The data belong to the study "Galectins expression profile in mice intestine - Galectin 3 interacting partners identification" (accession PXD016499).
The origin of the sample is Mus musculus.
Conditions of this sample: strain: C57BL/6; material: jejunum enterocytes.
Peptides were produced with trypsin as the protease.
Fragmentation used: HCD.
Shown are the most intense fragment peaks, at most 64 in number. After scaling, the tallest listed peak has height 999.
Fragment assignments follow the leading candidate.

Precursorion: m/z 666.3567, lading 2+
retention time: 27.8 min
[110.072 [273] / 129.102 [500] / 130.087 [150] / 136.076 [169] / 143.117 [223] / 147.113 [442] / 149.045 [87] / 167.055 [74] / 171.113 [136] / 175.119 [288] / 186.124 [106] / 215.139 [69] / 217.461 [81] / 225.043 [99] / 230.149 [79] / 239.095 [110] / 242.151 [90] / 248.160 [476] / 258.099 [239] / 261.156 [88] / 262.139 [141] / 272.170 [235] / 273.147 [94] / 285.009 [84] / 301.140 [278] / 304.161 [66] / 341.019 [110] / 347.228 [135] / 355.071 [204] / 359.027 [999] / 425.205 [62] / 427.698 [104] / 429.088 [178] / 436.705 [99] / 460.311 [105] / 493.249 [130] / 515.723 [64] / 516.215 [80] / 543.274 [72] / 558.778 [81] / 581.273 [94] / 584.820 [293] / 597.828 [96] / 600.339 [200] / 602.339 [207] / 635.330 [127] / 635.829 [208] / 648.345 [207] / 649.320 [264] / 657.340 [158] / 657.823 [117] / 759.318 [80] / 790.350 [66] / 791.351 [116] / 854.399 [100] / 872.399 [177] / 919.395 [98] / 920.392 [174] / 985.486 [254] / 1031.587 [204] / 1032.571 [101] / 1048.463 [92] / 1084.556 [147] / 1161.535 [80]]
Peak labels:
y1 +K: 147.11
y2 +T: 248.16
y3 +V: 347.23
y4 +L: 460.31
y11^2+: 584.82
b2 +(+26)-HH: 301.14
b7: 759.32
b8 +I: 872.40
b8^2+: 436.71
b9 +L: 985.49
b9^2+: 493.25
b10 +V: 1084.56
y1-H2O: 129.10
y1-NH3: 130.09
y2-H2O: 230.15
b8-H2O: 854.40
b8-H2O^2+: 427.70
a2: 273.15
immonium H: 110.07
Proposed peptides:
1. (+26)-HHGQEGSILVTK: 75%